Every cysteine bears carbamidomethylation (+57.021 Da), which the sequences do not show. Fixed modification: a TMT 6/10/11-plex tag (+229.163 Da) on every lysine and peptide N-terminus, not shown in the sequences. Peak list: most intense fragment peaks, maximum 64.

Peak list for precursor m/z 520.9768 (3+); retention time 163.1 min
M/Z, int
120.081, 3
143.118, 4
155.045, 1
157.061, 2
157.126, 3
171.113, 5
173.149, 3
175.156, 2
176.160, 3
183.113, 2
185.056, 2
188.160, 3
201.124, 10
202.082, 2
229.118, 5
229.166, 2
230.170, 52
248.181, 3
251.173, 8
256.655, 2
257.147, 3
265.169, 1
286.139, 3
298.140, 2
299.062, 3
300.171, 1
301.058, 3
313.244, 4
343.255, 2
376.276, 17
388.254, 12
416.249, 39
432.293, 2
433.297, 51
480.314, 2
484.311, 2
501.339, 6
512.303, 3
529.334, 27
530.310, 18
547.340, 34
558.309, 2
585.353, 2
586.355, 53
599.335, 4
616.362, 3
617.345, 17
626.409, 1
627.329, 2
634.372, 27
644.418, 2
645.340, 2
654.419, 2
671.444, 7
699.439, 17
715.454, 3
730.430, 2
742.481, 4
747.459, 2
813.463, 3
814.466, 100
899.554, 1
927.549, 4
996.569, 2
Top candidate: WIGLDLSNGK
Probability correct: 99%
Other candidates: none close
Mods: only the fixed ones
Formula: C66[13C]8H119N15[15N]2O19
Intensity explained: 85%
Bonds covered: 9 of 9
From protein: T-complex protein 1 subunit alpha (TCP1, P17987)
Species: Homo sapiens
Order not shown by the fragments: none
Labelled peaks: y1 = 376.28, y2 = 433.30, y3 = 547.34, y4 = 634.37, y5 = 747.46, b1 = 416.25, b2 = 529.33, b3 = 586.36, b4 = 699.44, b5 = 814.47, b6 = 927.55, y3-NH3 = 530.31, y4-H2O = 616.36, y4-NH3 = 617.35, y5-NH3 = 730.43, b7-H2O = 996.57, a1 = 388.25, a2 = 501.34, a4 = 671.44, a6 = 899.55, internal-IG-CO = 143.12, internal-IG = 171.11, internal-LS-H2O = 183.11, internal-LS = 201.12, internal-SN = 202.08, internal-LD = 229.12, internal-GLD = 286.14, cleaved tag = 230.17

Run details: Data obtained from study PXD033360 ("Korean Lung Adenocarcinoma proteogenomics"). The biological source of the sample is Homo sapiens. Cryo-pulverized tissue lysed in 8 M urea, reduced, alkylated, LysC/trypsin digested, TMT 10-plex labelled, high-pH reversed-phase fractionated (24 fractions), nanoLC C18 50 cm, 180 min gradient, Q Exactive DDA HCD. Sample details: material: lung tissue; clinical group: never-smoker lung adenocarcinoma without EGFR or ALK alteration; extract: tryptic peptides, high-pH reversed-phase fraction, global proteome; fraction: 23. Proteins were digested with trypsin. Spectra were recorded on Q Exactive using HCD fragmentation.